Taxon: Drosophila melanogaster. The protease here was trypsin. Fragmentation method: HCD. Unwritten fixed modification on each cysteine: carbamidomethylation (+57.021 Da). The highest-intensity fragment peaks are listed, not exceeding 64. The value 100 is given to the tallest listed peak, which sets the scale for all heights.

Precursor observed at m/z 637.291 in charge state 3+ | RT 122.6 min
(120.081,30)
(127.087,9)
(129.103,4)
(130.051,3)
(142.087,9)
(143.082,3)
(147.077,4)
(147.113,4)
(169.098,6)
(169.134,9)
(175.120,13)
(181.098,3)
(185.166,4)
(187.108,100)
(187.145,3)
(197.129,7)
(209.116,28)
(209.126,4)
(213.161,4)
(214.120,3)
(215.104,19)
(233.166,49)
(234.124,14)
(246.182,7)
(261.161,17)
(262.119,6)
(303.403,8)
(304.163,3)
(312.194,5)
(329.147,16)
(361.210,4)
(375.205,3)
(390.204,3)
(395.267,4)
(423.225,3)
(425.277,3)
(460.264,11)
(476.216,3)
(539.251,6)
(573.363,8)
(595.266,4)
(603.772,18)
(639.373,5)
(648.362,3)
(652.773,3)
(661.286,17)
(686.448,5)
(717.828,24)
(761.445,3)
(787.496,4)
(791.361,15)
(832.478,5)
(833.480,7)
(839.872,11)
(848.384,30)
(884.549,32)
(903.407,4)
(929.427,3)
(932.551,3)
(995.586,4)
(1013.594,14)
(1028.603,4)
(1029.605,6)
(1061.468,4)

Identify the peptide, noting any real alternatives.
DVNFLDEMSHFDRER
Est. probability: 0.99

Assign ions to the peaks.
175.120 y(1), 304.163 y(2), 460.264 y(3), 539.251 y(8)++, 603.772 y(9)++, 661.286 y(10)++, 717.828 y(11)++, 791.361 y(12)++, 848.384 y(13)++, 215.104 b(2), 329.147 b(3), 476.216 b(4), 929.427 y(7)-NH3, 652.773 y(10)-NH3++, 839.872 y(13)-NH3++, 187.108 a(2), 214.120 internal-VN, 233.166 internal-FL-CO, 234.124 internal-NF-CO, 261.161 internal-FL, 262.119 internal-NF, 375.205 internal-NFL, 120.081 Imm-F

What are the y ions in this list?
y1, y2, y3, y8, y9, y10, y11, y12 and y13.

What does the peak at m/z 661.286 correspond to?
The ion at m/z 661.286 is y(10)++, corresponding to the last 10 residues (DEMSHFDRER), charge 2+.

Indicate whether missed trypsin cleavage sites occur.
Missed cleavages: 1; C-terminal to R13.